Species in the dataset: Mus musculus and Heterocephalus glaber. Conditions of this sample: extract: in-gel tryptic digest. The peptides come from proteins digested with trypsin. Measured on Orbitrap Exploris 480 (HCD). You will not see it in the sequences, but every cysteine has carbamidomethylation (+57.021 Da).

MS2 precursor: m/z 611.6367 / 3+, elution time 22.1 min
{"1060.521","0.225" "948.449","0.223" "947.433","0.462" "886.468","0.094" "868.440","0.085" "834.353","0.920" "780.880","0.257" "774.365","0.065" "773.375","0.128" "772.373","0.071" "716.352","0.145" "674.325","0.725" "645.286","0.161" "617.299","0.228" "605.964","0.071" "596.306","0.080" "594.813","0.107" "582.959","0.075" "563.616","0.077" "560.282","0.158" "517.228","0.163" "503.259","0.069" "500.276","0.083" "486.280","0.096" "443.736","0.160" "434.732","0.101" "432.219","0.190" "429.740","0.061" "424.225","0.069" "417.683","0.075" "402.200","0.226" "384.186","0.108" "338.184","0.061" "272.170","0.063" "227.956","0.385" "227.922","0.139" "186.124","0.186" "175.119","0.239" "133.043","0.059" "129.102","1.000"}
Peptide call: SGKEDGAKLLCGGGAAADR, 99%
PTMs: only the fixed ones
Elemental formula: C73H125N25O28S
Mass error: +2.0 ppm
Share of listed intensity explained: 71%
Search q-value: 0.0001
Measured neutral mass: 1831.888 Da
Explained peaks: 834.353 [y(9)] | 674.325 [y(8)] | 947.433 [y(10)] | 780.880 [y(16)²⁺] | 175.119 [y(1)] | 617.299 [y(7)] | 402.200 [b(4)] | 1060.521 [y(11)] | 432.219 [y(4)] | 186.124 [GK internal] | 517.228 [b(5)] | 645.286 [b(7)] | 443.736 [b(9)²⁺] | 560.282 [y(6)] | 716.352 [y(15)²⁺] | 773.375 [b(8)] | 384.186 [b(4)-H2O] | 594.813 [y(12)²⁺] | 434.732 [b(9)-H2O²⁺] | 886.468 [b(9)] | 868.440 [b(9)-H2O] | 500.276 [b(10)²⁺] | 563.616 [y(17)³⁺] | 417.683 [y(9)²⁺] | 605.964 [parent-NH3³⁺] | 772.373 [b(17)²⁺] | 503.259 [y(5)] | 133.043 [immonium C(cam)]